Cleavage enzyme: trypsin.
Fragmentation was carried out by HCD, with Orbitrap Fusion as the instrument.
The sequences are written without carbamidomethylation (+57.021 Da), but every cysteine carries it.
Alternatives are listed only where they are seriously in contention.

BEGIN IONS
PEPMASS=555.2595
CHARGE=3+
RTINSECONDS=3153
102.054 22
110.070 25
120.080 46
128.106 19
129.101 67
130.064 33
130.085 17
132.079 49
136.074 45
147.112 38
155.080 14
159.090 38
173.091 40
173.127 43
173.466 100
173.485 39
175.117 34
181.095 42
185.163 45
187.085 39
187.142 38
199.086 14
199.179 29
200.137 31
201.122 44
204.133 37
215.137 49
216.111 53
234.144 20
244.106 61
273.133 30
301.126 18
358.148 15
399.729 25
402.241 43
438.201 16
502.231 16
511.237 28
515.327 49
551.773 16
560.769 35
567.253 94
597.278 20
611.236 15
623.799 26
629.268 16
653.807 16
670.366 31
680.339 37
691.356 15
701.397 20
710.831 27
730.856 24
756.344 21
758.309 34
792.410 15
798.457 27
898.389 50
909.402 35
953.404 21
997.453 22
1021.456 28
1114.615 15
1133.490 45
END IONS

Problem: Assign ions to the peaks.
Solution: y1-18 at 129.101, b2 at 244.106, a2 at 216.111, Y immonium at 136.074, y1 at 147.112, W immonium at 159.090, y11^2 at 560.769, y10 at 1021.456, y10^2 at 511.237, y13^2 at 710.831, H immonium at 110.070, y7 at 756.344, y2 at 234.144, y1-17 at 130.085, y10-18^2 at 502.231, y12^2 at 653.807, y8-18^2 at 438.201, b3 at 358.148

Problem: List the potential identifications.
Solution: GWNWVGAHTSGYNSK
Probability: 99%

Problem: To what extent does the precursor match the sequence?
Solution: The error is +1.7 ppm relative to the theoretical m/z of 555.2586.

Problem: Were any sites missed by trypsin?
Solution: No, none.